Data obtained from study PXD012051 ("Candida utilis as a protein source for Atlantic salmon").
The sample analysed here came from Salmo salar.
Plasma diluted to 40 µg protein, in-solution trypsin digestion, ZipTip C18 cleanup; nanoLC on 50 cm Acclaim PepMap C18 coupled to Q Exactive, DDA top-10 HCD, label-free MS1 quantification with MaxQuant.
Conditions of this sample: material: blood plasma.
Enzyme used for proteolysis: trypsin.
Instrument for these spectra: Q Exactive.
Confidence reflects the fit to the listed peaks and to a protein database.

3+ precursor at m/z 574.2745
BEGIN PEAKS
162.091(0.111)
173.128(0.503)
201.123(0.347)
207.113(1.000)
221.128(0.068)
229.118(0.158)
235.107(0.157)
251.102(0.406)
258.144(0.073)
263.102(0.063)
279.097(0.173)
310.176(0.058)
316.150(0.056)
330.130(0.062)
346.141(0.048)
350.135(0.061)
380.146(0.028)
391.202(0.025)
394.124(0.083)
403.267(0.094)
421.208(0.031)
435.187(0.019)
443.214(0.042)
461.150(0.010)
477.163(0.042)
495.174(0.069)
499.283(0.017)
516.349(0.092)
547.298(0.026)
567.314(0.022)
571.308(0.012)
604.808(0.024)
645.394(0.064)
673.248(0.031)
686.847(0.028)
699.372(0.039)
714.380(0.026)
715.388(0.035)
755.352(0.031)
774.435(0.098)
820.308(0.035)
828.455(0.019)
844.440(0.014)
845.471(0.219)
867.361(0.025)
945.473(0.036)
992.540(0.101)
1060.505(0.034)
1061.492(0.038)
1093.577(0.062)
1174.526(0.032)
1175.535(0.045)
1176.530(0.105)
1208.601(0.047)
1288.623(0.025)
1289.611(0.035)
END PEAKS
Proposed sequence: SFDYDTFAEELKQK
Estimated confidence: 99%
Elemental formula: C78H113N17O27
Precursor error: +1.4 ppm
Matched intensity: 59%
Protein: Apolipoprotein B-100 (LOC106571178, A0A1S3M854)
Species: Salmo salar
Observed mass: 1719.802 Da
Order not fixed by the main ion series: S1-F2, K12-K14
Fragment matches: 207.113 a2+, 235.107 b2+, 251.102 int DY-CO, 258.144 y2-NH3+, 263.102 int FD, 279.097 int DY, 330.130 int AEE, 350.135 b3+, 380.146 int YDT, 394.124 int DYD, 403.267 y3+, 435.187 int DTFA, 443.214 int AEEL, 495.174 int DYDT, 516.349 y4+, 547.298 y9++, 604.808 y10++, 645.394 y5+, 774.435 y6+, 828.455 y7-NH3+, 845.471 y7+, 992.540 y8+, 1093.577 y9+, 1208.601 y10+